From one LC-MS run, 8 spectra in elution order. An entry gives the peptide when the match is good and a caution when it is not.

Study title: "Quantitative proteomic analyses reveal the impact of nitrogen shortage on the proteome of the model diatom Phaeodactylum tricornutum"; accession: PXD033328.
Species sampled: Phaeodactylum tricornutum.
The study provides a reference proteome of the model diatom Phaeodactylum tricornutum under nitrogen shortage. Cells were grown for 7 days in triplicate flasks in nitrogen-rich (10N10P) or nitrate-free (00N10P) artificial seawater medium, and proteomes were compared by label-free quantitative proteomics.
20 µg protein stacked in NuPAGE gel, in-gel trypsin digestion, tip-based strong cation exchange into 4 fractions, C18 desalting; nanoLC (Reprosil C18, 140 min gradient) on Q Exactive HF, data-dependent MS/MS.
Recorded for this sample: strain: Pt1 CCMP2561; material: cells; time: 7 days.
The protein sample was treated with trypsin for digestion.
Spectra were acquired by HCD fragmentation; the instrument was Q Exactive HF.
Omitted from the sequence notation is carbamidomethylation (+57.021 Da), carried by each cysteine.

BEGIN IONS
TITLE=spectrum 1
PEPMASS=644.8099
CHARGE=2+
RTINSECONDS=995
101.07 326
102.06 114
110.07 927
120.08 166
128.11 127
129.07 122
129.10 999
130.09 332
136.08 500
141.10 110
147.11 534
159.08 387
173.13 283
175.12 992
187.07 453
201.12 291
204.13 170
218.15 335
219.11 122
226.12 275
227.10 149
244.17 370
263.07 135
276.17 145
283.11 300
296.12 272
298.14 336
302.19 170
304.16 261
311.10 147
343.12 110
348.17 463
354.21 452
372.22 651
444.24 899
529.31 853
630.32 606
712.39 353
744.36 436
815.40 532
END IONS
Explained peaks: y1 +R (175.12), y2 +T (276.17), y5 +PQE (630.32), y6 +N (744.36), y7 +A (815.40), b2 +DA (187.07), b4-18 (343.12), a2 (159.08), immonium Q (101.07), immonium E (102.06)
Best hit: DASSLANPQETR - confident
Formula: C51H85N17O22
Precursor error: -0.2 ppm
Species: Phaeodactylum tricornutum
Precursor neutral mass: 1287.605 Da

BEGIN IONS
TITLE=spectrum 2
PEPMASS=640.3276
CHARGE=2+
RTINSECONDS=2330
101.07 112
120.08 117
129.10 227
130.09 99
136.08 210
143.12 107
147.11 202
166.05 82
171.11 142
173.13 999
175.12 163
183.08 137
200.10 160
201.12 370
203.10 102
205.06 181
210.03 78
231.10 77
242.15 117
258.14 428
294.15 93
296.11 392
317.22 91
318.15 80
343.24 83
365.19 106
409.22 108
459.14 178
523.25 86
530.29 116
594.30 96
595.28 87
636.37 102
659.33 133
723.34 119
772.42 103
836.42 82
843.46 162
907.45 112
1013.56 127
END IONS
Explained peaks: y1 +K (147.11), y3 +AV (317.22), y6 +YGV (636.37), b2 +AQ (200.10), y1-18 (129.10), y1-17 (130.09), b2-17 (183.08), immonium Q (101.07), immonium Y (136.08)
Best hit: AQTDDIYGVAVK - fairly confident
Formula: C56H90N14O20
Precursor error: -3.9 ppm
Species: Phaeodactylum tricornutum
Precursor neutral mass: 1278.641 Da

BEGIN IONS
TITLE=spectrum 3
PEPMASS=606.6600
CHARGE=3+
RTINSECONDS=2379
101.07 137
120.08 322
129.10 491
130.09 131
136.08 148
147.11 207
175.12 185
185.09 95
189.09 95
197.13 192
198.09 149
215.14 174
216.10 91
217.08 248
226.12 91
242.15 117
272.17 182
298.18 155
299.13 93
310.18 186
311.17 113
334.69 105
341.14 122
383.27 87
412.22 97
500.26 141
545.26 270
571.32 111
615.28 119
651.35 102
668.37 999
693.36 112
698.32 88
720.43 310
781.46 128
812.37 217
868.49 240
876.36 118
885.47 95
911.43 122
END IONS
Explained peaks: y1 +K (147.11), y2 +Y (310.18), y6 (720.43), y1-18 (129.10), y1-17 (130.09), b6-18 (693.36), a2 (215.14), immonium Q (101.07), immonium Y (136.08)
Best hit: ELKPQDATTNPSLIYK - tentative
Precursor neutral mass: 1816.958 Da
Probably co-isolated: LTQSLPPGLER/2 at m/z 605.84, with y1 (175.12), y5 (571.32), y6 (668.37), y7 (781.46), y8 (868.49)

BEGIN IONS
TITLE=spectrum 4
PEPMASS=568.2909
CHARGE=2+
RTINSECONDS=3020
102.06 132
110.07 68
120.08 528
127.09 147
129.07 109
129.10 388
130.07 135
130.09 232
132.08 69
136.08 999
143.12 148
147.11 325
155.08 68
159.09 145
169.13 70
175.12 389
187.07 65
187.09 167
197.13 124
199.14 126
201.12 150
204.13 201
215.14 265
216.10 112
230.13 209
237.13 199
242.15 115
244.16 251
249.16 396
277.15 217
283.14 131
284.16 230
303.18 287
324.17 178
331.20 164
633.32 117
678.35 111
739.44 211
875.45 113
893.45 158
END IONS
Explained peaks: y1 +R (175.12), y3 +GA (303.18), y6 +FLD (678.35), y8 +SQ (893.45), y8-18 (875.45), a1 (102.06), a2 (215.14), immonium F (120.08)
Best hit: EISQFLDGAR - leaning
Precursor neutral mass: 1134.567 Da

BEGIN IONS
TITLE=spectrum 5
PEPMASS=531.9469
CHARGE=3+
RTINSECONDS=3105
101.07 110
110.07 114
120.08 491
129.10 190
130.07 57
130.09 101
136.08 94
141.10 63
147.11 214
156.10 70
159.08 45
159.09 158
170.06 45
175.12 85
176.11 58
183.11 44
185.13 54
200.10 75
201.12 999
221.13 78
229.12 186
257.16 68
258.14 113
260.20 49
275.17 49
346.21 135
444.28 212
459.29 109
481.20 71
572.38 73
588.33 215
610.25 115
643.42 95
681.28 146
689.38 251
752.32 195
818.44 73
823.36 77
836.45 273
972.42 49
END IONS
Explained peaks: y1 +K (147.11), y2 +Q (275.17), y3 +A (346.21), y4 +L (459.29), y5 +L (572.38), y6 +A (643.42), b4 (481.20), b5 +E (610.25), b6 +A (681.28), b7 +A (752.32), b8 +A (823.36), y1-18 (129.10), y1-17 (130.09), y2-18 (257.16), y2-17 (258.14), immonium Q (101.07), immonium H (110.07)
Best hit: DDIHEAAAQALLAQK - confident
Formula: C68H112N20O24
Precursor error: +1.9 ppm
Species: Phaeodactylum tricornutum
Precursor neutral mass: 1592.819 Da

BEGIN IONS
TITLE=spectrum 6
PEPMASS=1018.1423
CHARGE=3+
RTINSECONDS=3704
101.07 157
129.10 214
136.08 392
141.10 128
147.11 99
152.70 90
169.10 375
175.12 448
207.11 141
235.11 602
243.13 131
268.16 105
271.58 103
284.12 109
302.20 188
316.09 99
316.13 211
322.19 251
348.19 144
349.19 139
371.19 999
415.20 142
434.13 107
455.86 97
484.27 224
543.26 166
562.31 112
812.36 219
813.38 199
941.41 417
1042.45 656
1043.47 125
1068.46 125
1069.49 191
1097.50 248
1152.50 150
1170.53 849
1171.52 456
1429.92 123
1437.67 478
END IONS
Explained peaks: y1 +R (175.12), y2 +F (322.19), y6 (812.36), y7 +E (941.41), y8 +T (1042.45), y9 +Q (1170.53), y12 +PAV (1437.67), b2 +LE (243.13), b3 +Q (371.19), b4 +L (484.27), y9-18 (1152.50), int(PA-28) (141.10), int(PA) (169.10), int(PAV) (268.16), int(DPA) (284.12), int(PAM[Oxidation]) (316.13), int(PAM[Oxidation]V) (415.20), int(M[Oxidation]GND) (434.13), int(PAM[Oxidation]VQ) (543.26), immonium Q (101.07)
Best hit: LEQLPAM[Oxidation]VQGVM[Oxidation]GNDPAVQTECTTQFR - fairly confident
Formula: C127H206N36O45S3
Precursor error: -1.6 ppm
Species: Phaeodactylum tricornutum
Precursor neutral mass: 3051.405 Da

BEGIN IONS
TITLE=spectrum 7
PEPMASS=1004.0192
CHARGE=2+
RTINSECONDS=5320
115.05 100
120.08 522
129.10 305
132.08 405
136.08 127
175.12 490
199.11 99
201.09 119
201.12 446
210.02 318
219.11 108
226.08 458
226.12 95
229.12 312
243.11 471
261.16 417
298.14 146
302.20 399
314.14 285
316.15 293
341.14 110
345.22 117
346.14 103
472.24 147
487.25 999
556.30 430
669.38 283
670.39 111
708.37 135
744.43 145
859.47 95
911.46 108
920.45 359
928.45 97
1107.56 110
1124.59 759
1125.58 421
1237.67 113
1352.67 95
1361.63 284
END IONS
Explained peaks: y1 +R (175.12), y4 +PFH (556.30), y5 +L (669.38), y8 +GSD (928.45), y10 +PV (1124.59), y11 +L (1237.67), y12 +D (1352.67), b2 +DI (229.12), y10-17 (1107.56), a2 (201.12), int(SDL-18) (298.14), int(NAQ) (314.14), int(SDL) (316.15), immonium F (120.08)
Best hit: DILNAQDLPVGSDLPFHR - fairly confident
Formula: C89H139N25O28
Precursor error: +0.9 ppm
Species: Phaeodactylum tricornutum
Precursor neutral mass: 2006.024 Da

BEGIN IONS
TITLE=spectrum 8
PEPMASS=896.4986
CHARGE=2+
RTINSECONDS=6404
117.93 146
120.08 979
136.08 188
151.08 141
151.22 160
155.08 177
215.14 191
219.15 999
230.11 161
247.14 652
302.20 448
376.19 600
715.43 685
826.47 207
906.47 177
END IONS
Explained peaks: y7 (715.43), b2 +FV (247.14), b3 +E (376.19), y8-17 (826.47), a2 (219.15), int(IT) (215.14), immonium F (120.08)
Best hit: FVELVDFVQPASVITK - tentative
Precursor neutral mass: 1790.983 Da